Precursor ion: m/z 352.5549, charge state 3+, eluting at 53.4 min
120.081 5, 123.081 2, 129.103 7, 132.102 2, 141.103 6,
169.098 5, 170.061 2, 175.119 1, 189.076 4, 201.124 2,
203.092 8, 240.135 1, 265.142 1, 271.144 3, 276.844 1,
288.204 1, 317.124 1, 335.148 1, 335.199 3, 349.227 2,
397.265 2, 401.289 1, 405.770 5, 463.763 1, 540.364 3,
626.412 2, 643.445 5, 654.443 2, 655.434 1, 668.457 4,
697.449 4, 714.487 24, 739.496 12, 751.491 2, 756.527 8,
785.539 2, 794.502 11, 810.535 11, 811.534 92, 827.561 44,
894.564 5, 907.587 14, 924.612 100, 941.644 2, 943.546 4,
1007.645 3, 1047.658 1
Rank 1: MPAAKRLRL
Match confidence: almost certain
Mods: none | Formula: C46H86N16O10S | Calculated mass: 1054.6434 Da | Bonds covered: 6 of 8 | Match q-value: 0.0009 | Organism: Homo sapiens | Measured neutral mass: 1054.643 Da
Fragment assignments: 132.10 (y1), 141.10 (int(PA-CO)), 169.10 (int(PA)), 240.14 (int(PAA)), 288.20 (y2), 401.29 (y3), 405.77 (y7-NH3++), 540.36 (y4-NH3), 668.46 (y5-NH3), 739.50 (y6-NH3), 756.53 (y6), 810.54 (y7-NH3), 827.56 (y7), 907.59 (y8-NH3), 924.61 (y8)

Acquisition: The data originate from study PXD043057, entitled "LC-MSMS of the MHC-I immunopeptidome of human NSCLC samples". The sample material stems from Homo sapiens. The sample: material: lung tumor tissue; clinical group: non-small cell lung carcinoma; extract: MHC class I immunoprecipitation (W6/32), eluted peptides. Protease: none. Instrument | orbitrap.